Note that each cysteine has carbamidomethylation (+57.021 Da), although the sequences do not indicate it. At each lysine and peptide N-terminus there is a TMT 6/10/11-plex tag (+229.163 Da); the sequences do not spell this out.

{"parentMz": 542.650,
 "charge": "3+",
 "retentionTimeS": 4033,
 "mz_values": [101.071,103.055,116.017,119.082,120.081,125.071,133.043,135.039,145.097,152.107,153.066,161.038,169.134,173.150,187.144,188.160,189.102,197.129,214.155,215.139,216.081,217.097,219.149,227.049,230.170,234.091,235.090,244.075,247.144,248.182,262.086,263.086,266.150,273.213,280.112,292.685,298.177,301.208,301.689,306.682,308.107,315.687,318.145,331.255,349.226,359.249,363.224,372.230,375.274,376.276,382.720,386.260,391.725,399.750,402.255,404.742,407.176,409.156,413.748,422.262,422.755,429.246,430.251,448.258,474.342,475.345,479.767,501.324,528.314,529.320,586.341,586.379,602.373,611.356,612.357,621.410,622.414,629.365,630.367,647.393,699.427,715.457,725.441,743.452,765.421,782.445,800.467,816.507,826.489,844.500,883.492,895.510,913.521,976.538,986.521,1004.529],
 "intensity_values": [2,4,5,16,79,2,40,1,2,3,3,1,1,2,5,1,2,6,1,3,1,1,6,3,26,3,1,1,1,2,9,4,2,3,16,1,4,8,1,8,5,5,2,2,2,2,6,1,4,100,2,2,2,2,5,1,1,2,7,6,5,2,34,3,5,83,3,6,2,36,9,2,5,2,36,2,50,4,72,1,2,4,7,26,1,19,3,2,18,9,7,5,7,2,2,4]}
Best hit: AEVTLTCFVK (prob. 99%)
Modified residues: only the fixed ones; Molecular formula: C68[13C]8H126N14[15N]2O20S; Cleavages seen: 9 of 9; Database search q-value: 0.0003; Precursor neutral mass: 1624.928 Da; Stretches of unproven order: none
Annotated peaks:
y1+: 376.276
y2+: 475.345
y3+: 622.414
y4+: 782.445
y4++: 391.725
y5+: 883.492
b1+: 301.208
b2+: 430.251
b3+: 529.320
b4+: 630.367
b5+: 743.452
b6+: 844.500
b7+: 1004.529
y1-NH3+: 359.249
y4-NH3+: 765.421
b4-H2O+: 612.357
b5-H2O+: 725.441
b6-H2O+: 826.489
b7-H2O+: 986.521
a1+: 273.213
a2+: 402.255
a3+: 501.324
a4+: 602.373
a5+: 715.457
a6+: 816.507
a7+: 976.538
TL-CO internal: 187.144
TL-H2O internal: 197.129
TL internal: 215.139
FV-CO internal: 219.149
TC-CO internal: 234.091
TC-H2O internal: 244.075
FV internal: 247.144
TC internal: 262.086
CF-CO internal: 280.112
CF internal: 308.107
CFV internal: 407.176
TCF internal: 409.156
imm F: 120.081
imm C(cam): 133.043
intact tag: 230.170

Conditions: Taxon: Oreochromis niloticus niloticus. Experimental condition: fraction: 5. The enzyme used for digestion was trypsin. Setup: Q Exactive, HCD.